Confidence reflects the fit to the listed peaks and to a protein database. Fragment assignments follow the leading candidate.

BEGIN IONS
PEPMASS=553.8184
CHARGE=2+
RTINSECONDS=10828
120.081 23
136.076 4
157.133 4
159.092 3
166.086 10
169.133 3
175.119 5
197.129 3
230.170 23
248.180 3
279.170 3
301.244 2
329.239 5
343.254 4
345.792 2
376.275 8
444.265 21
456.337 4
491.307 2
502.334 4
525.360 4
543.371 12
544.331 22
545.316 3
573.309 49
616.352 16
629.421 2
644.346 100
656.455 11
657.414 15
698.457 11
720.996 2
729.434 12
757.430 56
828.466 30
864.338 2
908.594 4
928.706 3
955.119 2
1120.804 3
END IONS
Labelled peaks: 644.346 [b4]; 757.430 [b5]; 573.309 [b3]; 828.466 [b6]; 230.170 [whole tag]; 120.081 [imm F]; 444.265 [b2]; 616.352 [a4]; 729.434 [a5]; 166.086 [y1]; 329.239 [b1]; 279.170 [y2]; 301.244 [a1]
Match: [+229.1629]-VDEAIALF (99%)
Modified residues: a TMT 6/10/11-plex tag on the N-terminus
Formula: C49[13C]4H84N9[15N]O15
Theoretical neutral mass: 1105.6222 Da
Explained intensity: 71%
Bond coverage: 7 of 7
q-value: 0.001
Protein: Valine--tRNA ligase (VARS1, P26640)
Protein's organism: Homo sapiens
Measured neutral mass: 1105.622 Da
Order not fixed by the main ion series: none

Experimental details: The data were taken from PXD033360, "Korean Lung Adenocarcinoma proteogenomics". Sample origin: Homo sapiens. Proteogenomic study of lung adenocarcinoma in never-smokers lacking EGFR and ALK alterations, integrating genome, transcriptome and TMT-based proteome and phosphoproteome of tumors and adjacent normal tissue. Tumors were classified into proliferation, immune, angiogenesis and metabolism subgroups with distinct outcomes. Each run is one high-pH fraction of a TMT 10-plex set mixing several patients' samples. The sample: material: lung tissue; clinical group: never-smoker lung adenocarcinoma without EGFR or ALK alteration; extract: tryptic peptides, high-pH reversed-phase fraction, global proteome; fraction: 13. The proteins underwent trypsin digestion. Instrument and fragmentation method: Q Exactive, HCD.